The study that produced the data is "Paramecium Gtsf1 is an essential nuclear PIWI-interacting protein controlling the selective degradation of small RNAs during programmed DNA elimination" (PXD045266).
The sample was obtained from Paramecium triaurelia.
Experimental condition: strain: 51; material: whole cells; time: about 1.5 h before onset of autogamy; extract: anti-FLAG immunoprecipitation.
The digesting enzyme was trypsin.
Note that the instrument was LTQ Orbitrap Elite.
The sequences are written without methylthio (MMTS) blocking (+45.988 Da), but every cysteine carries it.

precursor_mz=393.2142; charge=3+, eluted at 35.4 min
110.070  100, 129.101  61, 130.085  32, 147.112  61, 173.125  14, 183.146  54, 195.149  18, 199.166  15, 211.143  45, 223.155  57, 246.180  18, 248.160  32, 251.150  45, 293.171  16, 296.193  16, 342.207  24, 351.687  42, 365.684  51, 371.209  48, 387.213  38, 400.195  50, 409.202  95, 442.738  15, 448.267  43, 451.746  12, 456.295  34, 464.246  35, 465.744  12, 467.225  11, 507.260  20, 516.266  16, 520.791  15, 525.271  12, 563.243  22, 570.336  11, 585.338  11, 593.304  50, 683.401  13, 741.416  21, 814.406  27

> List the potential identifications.
HIINDHSITK
Confidence in the match: firm
Other contenders: nothing close

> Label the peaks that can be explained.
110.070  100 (imm H), 129.101  61 (y1-H2O), 130.085  32 (y1-NH3), 147.112  61 (y1), 173.125  14 (?), 183.146  54 (?), 195.149  18 (?), 199.166  15 (?), 211.143  45 (?), 223.155  57 (a2), 246.180  18 (?), 248.160  32 (y2), 251.150  45 (b2), 293.171  16 (y5²⁺), 296.193  16 (?), 342.207  24 (?), 351.687  42 (?), 365.684  51 (b6²⁺), 371.209  48 (?), 387.213  38 (parent-H2O³⁺), 400.195  50 (b7-H2O²⁺), 409.202  95 (b7²⁺), 442.738  15 (?), 448.267  43 (?), 451.746  12 (?), 456.295  34 (?), 464.246  35 (y8²⁺), 465.744  12 (b8²⁺), 467.225  11 (?), 507.260  20 (b9-H2O²⁺), 516.266  16 (b9²⁺), 520.791  15 (y9²⁺), 525.271  12 (?), 563.243  22 (?), 570.336  11 (?), 585.338  11 (y5), 593.304  50 (b5), 683.401  13 (?), 741.416  21 (?), 814.406  27 (y7)

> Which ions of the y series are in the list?
y1, y2, y5, y7, y8 and y9.

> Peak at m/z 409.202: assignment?
The peak at m/z 409.202 is the ion b7²⁺, which here means the first 7 residues (HIINDHS), charge 2+.